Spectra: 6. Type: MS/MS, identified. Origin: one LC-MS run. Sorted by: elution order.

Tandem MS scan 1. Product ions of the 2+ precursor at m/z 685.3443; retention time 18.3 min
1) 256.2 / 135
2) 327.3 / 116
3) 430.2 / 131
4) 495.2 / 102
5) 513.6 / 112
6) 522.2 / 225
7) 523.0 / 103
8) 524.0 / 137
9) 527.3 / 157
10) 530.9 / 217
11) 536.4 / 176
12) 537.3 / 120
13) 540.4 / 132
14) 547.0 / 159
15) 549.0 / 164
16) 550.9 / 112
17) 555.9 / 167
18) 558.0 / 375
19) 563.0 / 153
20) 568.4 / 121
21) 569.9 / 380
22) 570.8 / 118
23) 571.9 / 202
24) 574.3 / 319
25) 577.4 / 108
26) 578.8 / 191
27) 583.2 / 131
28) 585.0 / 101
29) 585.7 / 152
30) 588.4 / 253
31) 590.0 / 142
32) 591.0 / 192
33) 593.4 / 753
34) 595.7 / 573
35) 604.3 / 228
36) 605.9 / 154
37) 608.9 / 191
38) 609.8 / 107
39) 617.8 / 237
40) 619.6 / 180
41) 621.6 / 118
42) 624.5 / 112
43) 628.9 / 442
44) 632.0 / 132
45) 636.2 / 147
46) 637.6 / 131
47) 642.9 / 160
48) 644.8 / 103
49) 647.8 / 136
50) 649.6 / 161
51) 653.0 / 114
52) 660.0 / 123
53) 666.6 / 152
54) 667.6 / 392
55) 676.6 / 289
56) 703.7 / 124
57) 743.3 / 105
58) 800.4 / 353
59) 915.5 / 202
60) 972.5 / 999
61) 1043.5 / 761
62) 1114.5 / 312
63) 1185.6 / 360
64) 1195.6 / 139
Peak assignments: 972.5 [y9], 1043.5 [y10], 593.4 [y12^2+], 628.9 [y13^2+], 558.0 [y11^2+], 1185.6 [y12], 800.4 [y7], 1114.5 [y11], 676.6 [parent-18^2+], 915.5 [y8], 527.3 [y4], 1195.6 [b13], 256.2 [b3], 327.3 [b4], 743.3 [y6]
ID: LAAAAGDGSESHKR
Estimated probability: 99%

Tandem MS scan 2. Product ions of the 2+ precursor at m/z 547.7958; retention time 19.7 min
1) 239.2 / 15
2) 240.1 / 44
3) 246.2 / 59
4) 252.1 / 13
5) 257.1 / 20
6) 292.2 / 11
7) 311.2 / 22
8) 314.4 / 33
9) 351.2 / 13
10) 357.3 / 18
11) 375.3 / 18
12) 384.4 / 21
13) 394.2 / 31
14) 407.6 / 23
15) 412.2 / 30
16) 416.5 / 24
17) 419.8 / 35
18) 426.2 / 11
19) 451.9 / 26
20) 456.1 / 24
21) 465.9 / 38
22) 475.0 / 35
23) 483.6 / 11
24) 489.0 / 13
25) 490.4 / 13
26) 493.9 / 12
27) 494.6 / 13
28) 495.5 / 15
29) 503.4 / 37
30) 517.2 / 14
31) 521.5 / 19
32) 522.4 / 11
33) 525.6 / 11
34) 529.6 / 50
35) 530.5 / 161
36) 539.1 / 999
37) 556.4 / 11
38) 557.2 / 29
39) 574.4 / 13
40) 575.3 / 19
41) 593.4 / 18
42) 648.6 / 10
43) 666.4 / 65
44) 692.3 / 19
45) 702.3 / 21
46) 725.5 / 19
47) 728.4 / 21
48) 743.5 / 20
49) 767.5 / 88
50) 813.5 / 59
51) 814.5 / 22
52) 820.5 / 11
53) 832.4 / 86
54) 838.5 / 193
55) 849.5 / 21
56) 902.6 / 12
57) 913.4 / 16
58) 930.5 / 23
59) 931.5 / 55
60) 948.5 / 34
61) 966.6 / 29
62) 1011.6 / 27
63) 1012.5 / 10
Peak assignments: 539.1 [parent-18^2+], 838.5 [y7], 767.5 [y6], 832.4 [b7-17], 666.4 [y5], 246.2 [y2], 931.5 [b8-17], 240.1 [b2-17], 503.4 [y4], 419.8 [y7^2+], 412.2 [b4-17], 966.6 [y8], 930.5 [b8-18], 311.2 [b3-17], 849.5 [b7], 384.4 [y6^2+]
ID: QQATYKEVK
Estimated probability: 99%

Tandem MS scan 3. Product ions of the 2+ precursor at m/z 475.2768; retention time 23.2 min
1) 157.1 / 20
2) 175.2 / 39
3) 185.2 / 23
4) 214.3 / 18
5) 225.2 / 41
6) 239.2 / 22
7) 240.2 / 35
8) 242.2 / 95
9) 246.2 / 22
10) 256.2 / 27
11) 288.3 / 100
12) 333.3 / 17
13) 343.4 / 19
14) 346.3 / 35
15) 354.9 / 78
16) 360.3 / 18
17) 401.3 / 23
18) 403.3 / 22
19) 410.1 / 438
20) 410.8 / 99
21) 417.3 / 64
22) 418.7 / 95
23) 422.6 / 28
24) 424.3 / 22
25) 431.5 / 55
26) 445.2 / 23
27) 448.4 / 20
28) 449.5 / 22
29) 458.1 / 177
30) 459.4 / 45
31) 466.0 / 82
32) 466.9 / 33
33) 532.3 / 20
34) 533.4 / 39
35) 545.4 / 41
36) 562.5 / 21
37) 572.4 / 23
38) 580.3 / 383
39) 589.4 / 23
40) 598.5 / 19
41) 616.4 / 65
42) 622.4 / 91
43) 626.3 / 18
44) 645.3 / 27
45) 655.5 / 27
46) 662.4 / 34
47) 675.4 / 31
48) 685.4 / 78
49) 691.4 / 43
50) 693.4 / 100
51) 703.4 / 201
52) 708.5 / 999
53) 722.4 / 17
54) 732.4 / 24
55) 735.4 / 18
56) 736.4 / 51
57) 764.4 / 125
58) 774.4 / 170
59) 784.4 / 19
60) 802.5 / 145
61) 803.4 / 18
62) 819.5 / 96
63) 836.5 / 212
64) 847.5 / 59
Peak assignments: 708.5 [y5], 580.3 [y4], 836.5 [y6], 288.3 [y2], 819.5 [y6-17], 418.7 [y6^2+], 242.2 [b2], 417.3 [y3], 691.4 [y5-17], 225.2 [b2-17], 175.2 [y1], 533.4 [b4], 662.4 [b5], 645.3 [b5-17], 157.1 [y1-18]
ID: IQKYELR
Estimated probability: 99%

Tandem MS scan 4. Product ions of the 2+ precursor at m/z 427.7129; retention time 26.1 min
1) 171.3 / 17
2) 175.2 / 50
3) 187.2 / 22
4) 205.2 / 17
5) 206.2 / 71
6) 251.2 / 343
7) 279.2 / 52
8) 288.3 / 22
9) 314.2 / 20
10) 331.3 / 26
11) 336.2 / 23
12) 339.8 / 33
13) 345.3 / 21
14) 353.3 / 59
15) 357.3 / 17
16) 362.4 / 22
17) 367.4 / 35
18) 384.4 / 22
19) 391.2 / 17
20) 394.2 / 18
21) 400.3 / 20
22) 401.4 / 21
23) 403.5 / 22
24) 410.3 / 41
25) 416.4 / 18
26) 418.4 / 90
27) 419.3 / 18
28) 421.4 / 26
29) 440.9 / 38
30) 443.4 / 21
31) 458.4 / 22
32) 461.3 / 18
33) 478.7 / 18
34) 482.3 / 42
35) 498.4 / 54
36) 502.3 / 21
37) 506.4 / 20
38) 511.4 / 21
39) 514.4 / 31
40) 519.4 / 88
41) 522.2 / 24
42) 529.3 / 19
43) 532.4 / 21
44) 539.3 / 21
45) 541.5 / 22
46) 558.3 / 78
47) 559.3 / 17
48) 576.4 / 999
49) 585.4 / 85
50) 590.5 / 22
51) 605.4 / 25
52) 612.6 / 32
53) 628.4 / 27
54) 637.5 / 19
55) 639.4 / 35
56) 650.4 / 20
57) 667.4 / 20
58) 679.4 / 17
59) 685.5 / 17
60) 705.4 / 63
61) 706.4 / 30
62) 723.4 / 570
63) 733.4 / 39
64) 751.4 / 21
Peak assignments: 576.4 [y6], 723.4 [y7], 251.2 [a2], 418.4 [y4], 519.4 [y5], 558.3 [y6-18], 705.4 [y7-18], 279.2 [b2], 175.2 [y1], 331.3 [y3], 336.2 [b3], 401.4 [y4-17], 502.3 [y5-17], 314.2 [y3-17], 559.3 [y6-18 iso1]
ID: MFGTSGVR
Estimated probability: 99%

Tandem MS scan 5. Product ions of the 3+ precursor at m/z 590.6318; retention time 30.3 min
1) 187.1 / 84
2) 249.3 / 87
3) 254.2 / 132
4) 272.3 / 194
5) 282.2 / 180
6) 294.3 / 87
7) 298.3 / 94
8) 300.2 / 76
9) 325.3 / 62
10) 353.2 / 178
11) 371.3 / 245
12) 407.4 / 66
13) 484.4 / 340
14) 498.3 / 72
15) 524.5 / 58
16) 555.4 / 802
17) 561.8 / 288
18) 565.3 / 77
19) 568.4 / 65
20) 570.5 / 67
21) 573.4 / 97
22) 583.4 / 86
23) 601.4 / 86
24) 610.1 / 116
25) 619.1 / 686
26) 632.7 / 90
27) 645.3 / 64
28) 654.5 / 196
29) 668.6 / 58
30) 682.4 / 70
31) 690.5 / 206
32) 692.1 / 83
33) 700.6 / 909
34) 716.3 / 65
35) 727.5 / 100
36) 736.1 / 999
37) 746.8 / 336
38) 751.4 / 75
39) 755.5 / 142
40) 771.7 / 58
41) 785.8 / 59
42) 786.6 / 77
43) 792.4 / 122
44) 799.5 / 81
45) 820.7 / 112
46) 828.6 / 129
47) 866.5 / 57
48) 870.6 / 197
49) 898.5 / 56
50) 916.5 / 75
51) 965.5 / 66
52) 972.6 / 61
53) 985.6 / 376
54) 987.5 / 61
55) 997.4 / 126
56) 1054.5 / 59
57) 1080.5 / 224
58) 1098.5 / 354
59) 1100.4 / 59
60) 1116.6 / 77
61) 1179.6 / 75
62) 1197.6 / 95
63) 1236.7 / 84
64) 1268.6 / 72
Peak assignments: 736.1 [y14^2+], 700.6 [y13^2+ or b14^2+], 555.4 [y5], 619.1 [y12^2+], 985.6 [y9], 1098.5 [b11-18], 484.4 [y4], 561.8 [y10^2+], 371.3 [y3], 870.6 [y8], 654.5 [y6], 272.3 [y2], 282.2 [b3-18], 353.2 [b4-18 or y3-18], 755.5 [y7], 254.2 [y2-18], 997.4 [b10-18], 792.4 [y15^2+], 610.1 [y12-18^2+], 573.4 [b6-18], 1197.6 [b12-18], 187.1 [b2], 1236.7 [y12], 1116.6 [b11], 300.2 [b3], 1179.6 [y11], 1268.6 [b13-18]
ID: EGIAYGGHDDTVALVPR
Estimated probability: 99%

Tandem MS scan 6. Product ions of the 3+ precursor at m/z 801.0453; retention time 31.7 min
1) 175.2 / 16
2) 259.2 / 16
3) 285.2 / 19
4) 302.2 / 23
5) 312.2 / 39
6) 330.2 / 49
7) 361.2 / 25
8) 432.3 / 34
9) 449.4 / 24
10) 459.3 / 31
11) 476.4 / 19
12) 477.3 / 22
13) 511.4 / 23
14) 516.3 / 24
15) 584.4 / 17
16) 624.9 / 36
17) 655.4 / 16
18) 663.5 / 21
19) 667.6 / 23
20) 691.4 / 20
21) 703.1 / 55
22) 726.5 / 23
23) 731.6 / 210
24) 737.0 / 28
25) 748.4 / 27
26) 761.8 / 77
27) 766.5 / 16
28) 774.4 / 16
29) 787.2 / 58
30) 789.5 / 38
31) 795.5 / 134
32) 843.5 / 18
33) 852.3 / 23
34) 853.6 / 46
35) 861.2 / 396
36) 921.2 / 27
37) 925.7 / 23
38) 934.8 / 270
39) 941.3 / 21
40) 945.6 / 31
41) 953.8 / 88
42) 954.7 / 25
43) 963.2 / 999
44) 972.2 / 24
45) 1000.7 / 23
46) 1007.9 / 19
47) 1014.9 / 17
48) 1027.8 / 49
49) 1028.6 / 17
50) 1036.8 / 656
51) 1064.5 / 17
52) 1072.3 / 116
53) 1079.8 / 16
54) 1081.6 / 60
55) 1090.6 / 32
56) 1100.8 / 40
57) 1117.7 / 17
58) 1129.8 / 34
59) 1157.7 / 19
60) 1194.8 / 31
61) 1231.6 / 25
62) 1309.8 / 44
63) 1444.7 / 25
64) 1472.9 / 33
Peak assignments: 963.2 [y18^2+], 1036.8 [y19^2+], 861.2 [y16^2+], 934.8 [y17^2+], 731.6 [y14^2+], 1072.3 [y20^2+], 703.1 [y13^2+], 330.2 [b5], 1100.8 [y21^2+], 312.2 [b5-18], 789.5 [y7], 624.9 [y11^2+], 945.6 [y8], 1444.7 [y14-17], 1231.6 [y11-17], 516.3 [b7-18], 302.2 [a5], 477.3 [b6], 259.2 [b4]
ID: SGGGAFGFMQGGVSSERPSESTIR
Estimated probability: 99%

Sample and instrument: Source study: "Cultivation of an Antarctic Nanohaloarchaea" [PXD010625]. Cell pellet bead-beaten in RIPA buffer; proteins separated on 3-8% Tris-acetate gel, silver-stained, sliced by size range, reduced, alkylated, trypsin-digested in gel; nanoLC-MS/MS on Orbitrap Fusion Lumos. The proteins were cleaved with trypsin. The instrument was Orbitrap Fusion Lumos. Fragment m/z values are accurate only to about 0.5.